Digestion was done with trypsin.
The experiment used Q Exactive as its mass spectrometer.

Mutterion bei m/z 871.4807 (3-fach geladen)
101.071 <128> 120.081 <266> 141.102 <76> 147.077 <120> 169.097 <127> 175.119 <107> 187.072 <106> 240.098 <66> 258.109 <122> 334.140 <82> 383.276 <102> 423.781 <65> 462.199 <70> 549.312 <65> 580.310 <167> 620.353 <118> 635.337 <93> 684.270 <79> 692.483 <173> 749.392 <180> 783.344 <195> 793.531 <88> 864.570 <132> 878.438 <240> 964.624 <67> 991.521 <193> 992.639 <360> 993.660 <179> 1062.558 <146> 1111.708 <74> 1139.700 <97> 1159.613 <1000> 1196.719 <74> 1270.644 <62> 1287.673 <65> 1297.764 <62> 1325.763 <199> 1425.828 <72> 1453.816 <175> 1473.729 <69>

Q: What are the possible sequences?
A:
- ILRPLVTAQFGEQPALEEANFIR (confidence 99%)

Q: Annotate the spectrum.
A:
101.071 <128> [imm Q] 120.081 <266> [imm F] 141.102 <76> [int. PA-CO] 147.077 <120> [?] 169.097 <127> [int. PA] 175.119 <107> [y1] 187.072 <106> [int. GE] 240.098 <66> [int. EQ-H2O] 258.109 <122> [int. EQ] 334.140 <82> [int. FGE] 383.276 <102> [b3] 423.781 <65> [b8-H2O^2] 462.199 <70> [int. QFGE] 549.312 <65> [y4] 580.310 <167> [y10^2] 620.353 <118> [y5] 635.337 <93> [y11-H2O^2] 684.270 <79> [?] 692.483 <173> [b6] 749.392 <180> [y6] 783.344 <195> [?] 793.531 <88> [b7] 864.570 <132> [b8] 878.438 <240> [y7] 964.624 <67> [?] 991.521 <193> [y8] 992.639 <360> [b9] 993.660 <179> [?] 1062.558 <146> [y9] 1111.708 <74> [a10] 1139.700 <97> [b10] 1159.613 <1000> [y10] 1196.719 <74> [b11] 1270.644 <62> [y11-NH3] 1287.673 <65> [y11] 1297.764 <62> [a12] 1325.763 <199> [b12] 1425.828 <72> [a13] 1453.816 <175> [b13] 1473.729 <69> [y13]

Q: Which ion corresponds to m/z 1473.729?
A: The peak at m/z 1473.729 is assigned to y13, which represents the last 13 residues (GEQPALEEANFIR), charge 1+.

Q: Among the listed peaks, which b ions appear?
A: b3, b6, b7, b8, b9, b10, b11, b12 and b13.

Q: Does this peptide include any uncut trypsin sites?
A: Missed cleavages: none.

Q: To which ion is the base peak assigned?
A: mz=1159.613; ion=y10; description=the last 10 residues (PALEEANFIR), charge 1+